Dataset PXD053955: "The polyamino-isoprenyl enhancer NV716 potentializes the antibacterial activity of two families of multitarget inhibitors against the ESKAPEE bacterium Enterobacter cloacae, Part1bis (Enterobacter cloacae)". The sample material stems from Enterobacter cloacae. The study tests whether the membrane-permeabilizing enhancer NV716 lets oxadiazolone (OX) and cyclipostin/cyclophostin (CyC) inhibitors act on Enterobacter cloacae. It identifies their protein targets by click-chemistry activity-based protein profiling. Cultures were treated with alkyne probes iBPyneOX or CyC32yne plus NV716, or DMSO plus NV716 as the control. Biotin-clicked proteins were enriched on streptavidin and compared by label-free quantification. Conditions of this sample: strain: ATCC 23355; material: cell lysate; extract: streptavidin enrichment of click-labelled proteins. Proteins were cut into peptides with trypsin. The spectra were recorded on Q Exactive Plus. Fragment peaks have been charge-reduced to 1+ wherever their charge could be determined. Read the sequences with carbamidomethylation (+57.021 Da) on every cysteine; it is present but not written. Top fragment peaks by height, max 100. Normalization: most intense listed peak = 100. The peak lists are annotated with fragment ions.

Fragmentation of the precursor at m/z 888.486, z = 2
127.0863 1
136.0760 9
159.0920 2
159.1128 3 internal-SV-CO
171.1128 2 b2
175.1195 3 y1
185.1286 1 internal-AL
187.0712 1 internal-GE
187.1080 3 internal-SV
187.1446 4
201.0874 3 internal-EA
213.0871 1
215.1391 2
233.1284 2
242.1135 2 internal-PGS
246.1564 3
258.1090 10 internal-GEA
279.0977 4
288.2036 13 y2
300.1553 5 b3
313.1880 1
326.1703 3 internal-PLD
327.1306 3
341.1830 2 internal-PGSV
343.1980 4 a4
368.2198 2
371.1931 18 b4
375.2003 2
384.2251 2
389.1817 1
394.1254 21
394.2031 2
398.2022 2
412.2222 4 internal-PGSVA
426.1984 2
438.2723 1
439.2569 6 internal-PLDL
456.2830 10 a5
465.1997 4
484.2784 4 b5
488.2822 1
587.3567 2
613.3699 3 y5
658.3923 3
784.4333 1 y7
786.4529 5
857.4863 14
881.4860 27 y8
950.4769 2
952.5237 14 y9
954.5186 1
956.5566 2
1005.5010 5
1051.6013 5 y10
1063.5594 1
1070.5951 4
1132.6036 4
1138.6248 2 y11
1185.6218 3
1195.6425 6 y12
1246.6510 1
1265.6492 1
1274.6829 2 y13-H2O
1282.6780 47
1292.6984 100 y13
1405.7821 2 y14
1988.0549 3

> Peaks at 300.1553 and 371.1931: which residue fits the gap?
The distance between the peaks is 71.0378, which fits the residue mass of alanine (A), 71.0371.

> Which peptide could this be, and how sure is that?
LGEALPGSVAPGNPLDLR
Chance of being right: 99%
Runners-up: none

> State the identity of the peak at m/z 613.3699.
Peak m/z 613.3699 -> y5: the last 5 residues (PLDLR), charge 1+.

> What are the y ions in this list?
y1, y2, y5, y7, y8, y9, y10, y11, y12, y13 and y14.

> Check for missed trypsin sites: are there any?
Count: 0.